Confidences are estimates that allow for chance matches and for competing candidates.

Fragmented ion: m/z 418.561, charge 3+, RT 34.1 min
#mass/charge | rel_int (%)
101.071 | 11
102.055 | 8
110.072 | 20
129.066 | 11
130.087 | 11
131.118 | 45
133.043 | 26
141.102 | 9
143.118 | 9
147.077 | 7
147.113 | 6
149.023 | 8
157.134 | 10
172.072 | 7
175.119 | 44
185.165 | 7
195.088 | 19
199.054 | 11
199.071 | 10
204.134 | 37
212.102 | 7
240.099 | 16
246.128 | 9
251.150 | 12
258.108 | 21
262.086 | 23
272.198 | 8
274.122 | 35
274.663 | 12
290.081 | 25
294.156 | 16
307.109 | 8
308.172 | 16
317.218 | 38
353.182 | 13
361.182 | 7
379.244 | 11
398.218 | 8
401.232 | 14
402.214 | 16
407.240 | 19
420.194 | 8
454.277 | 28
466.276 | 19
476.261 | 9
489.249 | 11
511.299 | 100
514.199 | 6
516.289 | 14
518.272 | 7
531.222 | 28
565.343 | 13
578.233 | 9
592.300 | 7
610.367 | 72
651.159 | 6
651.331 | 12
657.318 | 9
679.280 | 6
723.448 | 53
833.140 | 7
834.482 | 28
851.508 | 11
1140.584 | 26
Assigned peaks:
y1 +K(+57.02): 204.134
y2 +L: 317.218
y3 +H: 454.277
y4 +G: 511.299
y5 +V: 610.367
y6 +L: 723.448
y7 +Q: 851.508
y9 +C(+57.02)E: 1140.584
b2 +LC(+57.02): 274.122
b4 +EQ: 531.222
y7-NH3: 834.482
b4-NH3: 514.199
a2: 246.128
internal GH: 195.088
internal EQ-H2O: 240.099
internal HL: 251.150
internal EQ: 258.108
internal C(+57.02)E-CO: 262.086
internal C(+57.02)E: 290.081
internal VGH: 294.156
internal GHL: 308.172
internal LVGH: 407.240
Q immonium: 101.071
E immonium: 102.055
H immonium: 110.072
C(cam) immonium: 133.043
Putative peptide: LC(+57.02)EQLVGHLK(+57.02) [tentative] or LC(+57.02)EQLVGH(+57.02)LK [doubtful]
Positional isomers that this scan does not fully resolve.
Observed mass: 1252.661 Da

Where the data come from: Biological source: Apis mellifera. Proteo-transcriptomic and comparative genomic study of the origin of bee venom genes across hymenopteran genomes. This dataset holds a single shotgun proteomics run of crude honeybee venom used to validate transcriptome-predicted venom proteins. The sample: material: crude venom. Protease used: trypsin. Data acquired on Q Exactive HF-X.